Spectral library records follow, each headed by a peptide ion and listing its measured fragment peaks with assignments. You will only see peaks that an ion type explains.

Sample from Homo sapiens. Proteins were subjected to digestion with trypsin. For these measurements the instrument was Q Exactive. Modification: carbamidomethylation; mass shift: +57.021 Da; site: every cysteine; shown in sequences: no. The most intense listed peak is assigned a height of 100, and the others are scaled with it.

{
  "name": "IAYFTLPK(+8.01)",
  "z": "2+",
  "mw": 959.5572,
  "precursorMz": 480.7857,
  "mz_values": [70.065, 86.096, 120.081, 136.076, 137.117, 155.127, 157.134, 185.129, 207.113, 231.112, 235.108, 249.123, 252.180, 283.144, 311.139, 365.263, 394.177, 412.188, 466.311, 483.223, 613.380, 776.441],
  "intensity_values": [6, 100, 17, 22, 6, 6, 20, 10, 2, 1, 3, 2, 24, 4, 4, 2, 4, 4, 2, 2, 3, 1],
  "annotation": ["immonium P", "immonium L/I", "immonium F", "immonium Y", "y1-H2O", "y1", "a2", "b2", "internal AY-CO", "internal FT-H2O", "internal AY", "internal FT", "y2", "internal YF-CO", "internal YF", "y3", "internal YFT-H2O", "internal YFT", "y4", "internal AYFT", "y5", "y6"]
}
ID confidence: confident, 99%

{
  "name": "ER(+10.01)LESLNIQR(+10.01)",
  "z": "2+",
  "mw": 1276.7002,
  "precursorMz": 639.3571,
  "mz_values": [101.071, 102.055, 185.127, 279.132, 296.157, 540.312, 565.824, 574.835, 630.360, 630.851, 740.430, 852.446, 869.467, 982.555],
  "intensity_values": [17, 22, 100, 31, 24, 15, 14, 58, 49, 36, 37, 34, 30, 36],
  "annotation": ["immonium Q", "a1", "y1", "b2-NH3", "b2", "y4", "y9-H2O++", "y9++", "precursor-H2O++", "precursor-NH3++", "y6", "b7", "y7", "y8"]
}
ID confidence: confident, 99%

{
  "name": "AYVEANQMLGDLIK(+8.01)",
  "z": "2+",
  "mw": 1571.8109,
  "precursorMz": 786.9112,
  "mz_values": [136.076, 137.116, 155.127, 201.087, 201.124, 207.113, 229.118, 235.108, 235.145, 243.108, 263.139, 268.211, 286.139, 300.154, 314.146, 334.175, 381.294, 399.224, 496.320, 553.344, 666.428, 797.461, 908.503, 1039.564, 1093.584, 1110.604, 1239.649],
  "intensity_values": [65, 9, 19, 5, 16, 90, 24, 100, 9, 9, 7, 9, 15, 4, 7, 14, 11, 5, 6, 32, 22, 17, 6, 15, 7, 15, 19],
  "annotation": ["immonium Y", "y1-H2O", "y1", "internal EA", "internal VE-CO", "a2", "internal VE", "b2", "internal YV-CO", "internal NQ", "internal YV", "y2", "internal LGD", "internal VEA", "internal ANQ", "b3", "y3", "internal LGDL", "y4", "y5", "y6", "y7", "y8-NH3", "y9", "y10-NH3", "y10", "y11"]
}
ID confidence: confident, 99%

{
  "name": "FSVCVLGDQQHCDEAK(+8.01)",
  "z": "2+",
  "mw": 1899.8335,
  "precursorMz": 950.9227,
  "mz_values": [133.043, 137.116, 155.127, 207.113, 217.098, 226.164, 235.108, 316.165, 334.176, 347.139, 359.175, 373.191, 476.200, 494.207, 630.266, 654.789, 767.326, 1006.414, 1023.449, 1138.466, 1195.488, 1308.568, 1390.611, 1407.649, 1567.651],
  "intensity_values": [25, 13, 12, 28, 23, 26, 41, 74, 19, 22, 13, 15, 13, 23, 32, 12, 42, 28, 11, 19, 96, 100, 11, 13, 13],
  "annotation": ["immonium C(cam)", "y1-H2O", "y1", "a2", "b2-H2O", "y2", "b2", "b3-H2O", "b3", "internal SVC", "internal VCV", "internal CVL", "b4-H2O", "b4", "y5", "y11++", "y6", "y8-NH3", "y8", "y9", "y10", "y11", "y12-NH3", "y12", "y13"]
}
ID confidence: confident, 99%